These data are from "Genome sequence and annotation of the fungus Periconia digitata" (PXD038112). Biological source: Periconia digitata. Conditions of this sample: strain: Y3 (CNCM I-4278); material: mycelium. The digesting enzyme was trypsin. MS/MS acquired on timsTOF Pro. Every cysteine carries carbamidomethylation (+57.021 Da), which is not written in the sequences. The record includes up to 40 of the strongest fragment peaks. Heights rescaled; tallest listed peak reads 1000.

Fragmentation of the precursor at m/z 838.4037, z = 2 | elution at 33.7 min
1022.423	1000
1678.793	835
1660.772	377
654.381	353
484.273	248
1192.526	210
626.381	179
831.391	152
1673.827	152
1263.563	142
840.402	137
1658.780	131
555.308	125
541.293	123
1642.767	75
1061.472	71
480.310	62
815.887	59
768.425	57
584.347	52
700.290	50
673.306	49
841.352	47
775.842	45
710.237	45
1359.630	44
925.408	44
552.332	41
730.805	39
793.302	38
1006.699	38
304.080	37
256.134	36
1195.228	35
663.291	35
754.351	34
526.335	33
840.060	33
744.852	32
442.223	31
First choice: AVELAGLPFDEEEEK
Estimated confidence: probable, 90%
Monoisotopic mass: 1674.7988 Da; Precursor mass error: -3.6 ppm; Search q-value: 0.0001; From protein: ELYS-like domain-containing protein (PDIGIT_LOCUS12060, A0A9W4UP78); Location: 246-260; Measured neutral mass: 1674.793 Da; Residues the ladder does not order: A1-L4, P8-K15
Peak assignments:
1022.423	1000 [y8]
1678.793	835 [none]
1660.772	377 [none]
654.381	353 [b7]
484.273	248 [b5]
1192.526	210 [y10]
626.381	179 [a7]
831.391	152 [none]
1673.827	152 [none]
1263.563	142 [y11]
840.402	137 [none]
1658.780	131 [none]
555.308	125 [none]
541.293	123 [b6]
1642.767	75 [none]
1061.472	71 [none]
480.310	62 [none]
815.887	59 [none]
768.425	57 [none]
584.347	52 [none]
700.290	50 [none]
673.306	49 [none]
841.352	47 [none]
775.842	45 [none]
710.237	45 [none]
1359.630	44 [y12-NH3]
925.408	44 [none]
552.332	41 [none]
730.805	39 [none]
793.302	38 [none]
1006.699	38 [none]
304.080	37 [none]
256.134	36 [none]
1195.228	35 [none]
663.291	35 [none]
754.351	34 [none]
526.335	33 [none]
840.060	33 [none]
744.852	32 [none]
442.223	31 [none]